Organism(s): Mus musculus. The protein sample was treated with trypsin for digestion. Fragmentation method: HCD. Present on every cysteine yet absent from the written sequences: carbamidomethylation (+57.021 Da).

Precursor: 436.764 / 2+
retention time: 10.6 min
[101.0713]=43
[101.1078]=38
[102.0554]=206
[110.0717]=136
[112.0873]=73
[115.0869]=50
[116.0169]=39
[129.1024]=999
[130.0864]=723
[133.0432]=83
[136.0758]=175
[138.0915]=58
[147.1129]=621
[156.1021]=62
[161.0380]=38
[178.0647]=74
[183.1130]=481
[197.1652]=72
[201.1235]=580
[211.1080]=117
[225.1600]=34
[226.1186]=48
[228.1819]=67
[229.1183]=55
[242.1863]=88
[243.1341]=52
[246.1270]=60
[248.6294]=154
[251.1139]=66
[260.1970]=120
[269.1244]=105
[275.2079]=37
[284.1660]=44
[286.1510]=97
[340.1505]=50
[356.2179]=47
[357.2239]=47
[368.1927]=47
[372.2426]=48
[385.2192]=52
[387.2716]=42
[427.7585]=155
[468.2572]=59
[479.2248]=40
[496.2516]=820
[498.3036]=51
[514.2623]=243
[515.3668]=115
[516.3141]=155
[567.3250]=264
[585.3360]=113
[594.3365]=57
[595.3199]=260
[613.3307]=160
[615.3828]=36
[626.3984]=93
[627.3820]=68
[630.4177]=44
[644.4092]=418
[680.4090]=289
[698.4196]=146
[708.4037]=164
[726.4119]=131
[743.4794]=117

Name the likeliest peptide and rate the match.
EVERVLK (confidence 99%)

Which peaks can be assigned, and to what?
147.1129 = y1, 260.1970 = y2, 515.3668 = y4, 644.4092 = y5, 743.4794 = y6, 372.2426 = y6++, 229.1183 = b2, 514.2623 = b4, 613.3307 = b5, 726.4119 = b6, 129.1024 = y1-H2O, 130.0864 = y1-NH3, 242.1863 = y2-H2O, 626.3984 = y5-H2O, 627.3820 = y5-NH3, 211.1080 = b2-H2O, 340.1505 = b3-H2O, 496.2516 = b4-H2O, 248.6294 = b4-H2O++, 595.3199 = b5-H2O, 708.4037 = b6-H2O, 102.0554 = a1, 201.1235 = a2, 585.3360 = a5, 698.4196 = a6, 427.7585 = precursor-H2O++, 286.1510 = internal ER, 385.2192 = internal VER, 498.3036 = internal ERVL, 101.1078 = imm K, 112.0873 = imm R-NH3

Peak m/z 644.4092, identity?
m/z 644.4092 = y5; the last 5 residues (ERVLK), charge 1+.